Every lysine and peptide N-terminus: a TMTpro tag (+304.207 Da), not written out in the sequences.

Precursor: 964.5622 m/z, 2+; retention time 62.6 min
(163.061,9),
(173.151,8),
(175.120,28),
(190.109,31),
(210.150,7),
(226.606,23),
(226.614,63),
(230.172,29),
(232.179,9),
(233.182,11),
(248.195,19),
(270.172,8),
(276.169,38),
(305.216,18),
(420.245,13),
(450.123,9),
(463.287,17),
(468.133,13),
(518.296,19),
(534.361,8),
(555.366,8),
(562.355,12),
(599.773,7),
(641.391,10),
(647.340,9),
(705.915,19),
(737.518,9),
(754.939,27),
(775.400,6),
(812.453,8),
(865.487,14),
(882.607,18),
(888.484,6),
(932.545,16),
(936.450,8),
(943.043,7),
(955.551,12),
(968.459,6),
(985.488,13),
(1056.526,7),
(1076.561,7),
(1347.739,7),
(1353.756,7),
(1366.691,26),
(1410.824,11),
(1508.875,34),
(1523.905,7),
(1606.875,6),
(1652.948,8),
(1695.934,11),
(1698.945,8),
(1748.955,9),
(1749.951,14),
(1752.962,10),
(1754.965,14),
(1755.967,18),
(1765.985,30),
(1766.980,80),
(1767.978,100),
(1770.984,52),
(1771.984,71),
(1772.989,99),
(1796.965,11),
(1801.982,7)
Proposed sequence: DKSTLQEIETR [99%]
Mods: only the fixed ones | Molecular formula: C70[13C]14H144N18[15N]4O28 | Theoretical neutral mass: 1927.0872 Da | Mass error: +11.8 ppm | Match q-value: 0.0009 | Protein match: Ephexin-1 (Ngef, Q8CHT1) | Species: Mus musculus | Neutral mass: 1927.110 Da | Residues the ladder does not order: S3-T4
Interpreted peaks: 175.12 is y1 | 276.17 is y2 | 305.22 is intact tag | 420.25 is b1 | 518.30 is y4 | 641.39 is b6^2 | 647.34 is y5 | 705.92 is b7^2 | 754.94 is y10^2 | 775.40 is y6 | 888.48 is y7 | 955.55 is precursor-18^2 | 1076.56 is y9 | 1410.82 is b7 | 1508.88 is y10 | 1523.91 is b8 | 1652.95 is b9

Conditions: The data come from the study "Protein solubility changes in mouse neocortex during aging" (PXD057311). The sample material stems from Mus musculus. Conditions of this sample: run type: fraction series; material: neocortex; fraction: basic pH fraction 64. Digestion: trypsin. MS2 spectra: HCD, acquired on Orbitrap Exploris 480.